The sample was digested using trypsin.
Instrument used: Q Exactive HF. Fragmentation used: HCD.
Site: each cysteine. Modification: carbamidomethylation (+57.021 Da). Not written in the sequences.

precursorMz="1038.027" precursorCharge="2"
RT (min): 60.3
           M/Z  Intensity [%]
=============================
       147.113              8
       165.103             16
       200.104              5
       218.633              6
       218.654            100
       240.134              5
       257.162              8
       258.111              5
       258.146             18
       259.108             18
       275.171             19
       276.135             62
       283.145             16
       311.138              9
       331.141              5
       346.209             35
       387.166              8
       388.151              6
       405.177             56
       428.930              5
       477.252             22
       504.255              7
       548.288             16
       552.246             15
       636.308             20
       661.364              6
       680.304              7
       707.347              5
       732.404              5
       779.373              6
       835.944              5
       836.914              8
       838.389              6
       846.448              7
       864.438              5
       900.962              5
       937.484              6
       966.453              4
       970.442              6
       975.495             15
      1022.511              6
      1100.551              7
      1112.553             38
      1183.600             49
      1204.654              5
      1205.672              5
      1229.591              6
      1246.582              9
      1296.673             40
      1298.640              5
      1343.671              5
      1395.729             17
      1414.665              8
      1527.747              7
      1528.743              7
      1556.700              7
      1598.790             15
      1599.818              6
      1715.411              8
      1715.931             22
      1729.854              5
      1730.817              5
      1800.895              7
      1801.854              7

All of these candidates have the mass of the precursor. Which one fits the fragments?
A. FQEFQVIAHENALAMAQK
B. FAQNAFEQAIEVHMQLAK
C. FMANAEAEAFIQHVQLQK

A fits best. Matched b and y ion counts: 26 for A, 1 for B and 3 for C.

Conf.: high
Peak assignments: 147.11 = y1 +K | 275.17 = y2 +Q | 346.21 = y3 +A | 477.25 = y4 +M | 548.29 = y5 +A | 661.36 = y6 +L | 732.40 = y7 +A | 846.45 = y8 +N | 975.50 = y9 +E | 1112.55 = y10 +H | 1183.60 = y11 +A | 1296.67 = y12 +I | 1395.73 = y13 +V | 835.94 = y15++ +FQ | 276.14 = b2 +FQ | 405.18 = b3 +E | 552.25 = b4 +F | 680.30 = b5 +Q | 779.37 = b6 +V | 1100.55 = b9 +IAH | 1229.59 = b10 +E | 1414.67 = b12 +NA | 1527.75 = b13 +L | 1598.79 = b14 +A | 1729.85 = b15 +M | 1800.90 = b16 +A | 257.16 = y2-H2O | 258.15 = y2-NH3 | 259.11 = b2-NH3 | 387.17 = b3-H2O | 388.15 = b3-NH3 | 200.10 = internal-AQ | 331.14 = internal-MAQ | 1528.74 = b13 M+1